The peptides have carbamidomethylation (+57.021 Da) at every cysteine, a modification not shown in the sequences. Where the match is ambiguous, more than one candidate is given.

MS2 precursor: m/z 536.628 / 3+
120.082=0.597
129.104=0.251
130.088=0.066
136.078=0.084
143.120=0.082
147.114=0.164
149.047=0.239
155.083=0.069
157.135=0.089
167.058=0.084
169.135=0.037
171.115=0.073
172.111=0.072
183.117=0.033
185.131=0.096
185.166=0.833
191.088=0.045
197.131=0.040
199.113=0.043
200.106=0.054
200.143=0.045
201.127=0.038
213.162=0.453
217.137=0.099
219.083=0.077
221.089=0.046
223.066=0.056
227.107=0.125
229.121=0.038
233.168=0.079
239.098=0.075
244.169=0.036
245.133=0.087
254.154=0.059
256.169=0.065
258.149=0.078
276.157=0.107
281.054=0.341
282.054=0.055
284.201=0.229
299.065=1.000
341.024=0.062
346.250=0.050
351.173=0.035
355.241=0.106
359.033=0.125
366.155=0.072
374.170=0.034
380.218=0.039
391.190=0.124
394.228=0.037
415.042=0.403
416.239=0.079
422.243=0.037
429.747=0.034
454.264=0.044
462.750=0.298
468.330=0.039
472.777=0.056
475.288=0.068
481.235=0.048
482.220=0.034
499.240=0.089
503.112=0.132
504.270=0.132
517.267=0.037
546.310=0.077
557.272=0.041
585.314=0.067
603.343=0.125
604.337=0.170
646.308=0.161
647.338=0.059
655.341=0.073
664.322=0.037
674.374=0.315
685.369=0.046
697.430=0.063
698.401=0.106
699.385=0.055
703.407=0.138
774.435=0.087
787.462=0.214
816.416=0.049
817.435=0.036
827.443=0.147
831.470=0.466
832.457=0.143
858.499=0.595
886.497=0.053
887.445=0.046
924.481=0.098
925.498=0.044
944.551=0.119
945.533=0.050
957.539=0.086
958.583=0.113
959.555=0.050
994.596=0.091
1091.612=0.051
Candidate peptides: {"QAVSMFLGAVEEAKK": "confident"}
Mods: none
Elemental formula: C71H118N18O22S
Matched intensity: 25%
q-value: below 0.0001
Protein's organism: Homo sapiens
Annotation: 120.082: imm. F, 129.104: y1-18, 130.088: y1-17, 147.114: y1, 172.111: a2, 200.106: b2, 258.149: int. AVS, 346.250: y3, 416.239: y8(2+), 472.777: y9(2+), 475.288: y4, 499.240: b5-18, 546.310: y10(2+), 604.337: y5, 646.308: b6-18, 655.341: y12(2+), 664.322: b6, 703.407: y6, 774.435: y7, 816.416: b8-18, 831.470: y8, 887.445: b9-18, 944.551: y9, 1091.612: y10
Likely co-fragmented peptide: LVALAVIDEK, charge 2, m/z 535.83; its peaks: 213.162: b2, 276.157: y2, 284.201: b3, 504.270: y4, 603.343: y5, 787.462: y7, 858.499: y8

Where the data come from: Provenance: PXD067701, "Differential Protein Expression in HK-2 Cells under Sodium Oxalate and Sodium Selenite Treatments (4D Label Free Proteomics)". Species of origin: Homo sapiens. Recorded for this sample: strain: HK-2; material: cells; treatment: sodium oxalate. Peptides were produced with trypsin as the protease. Acquisition: HCD on Q Exactive.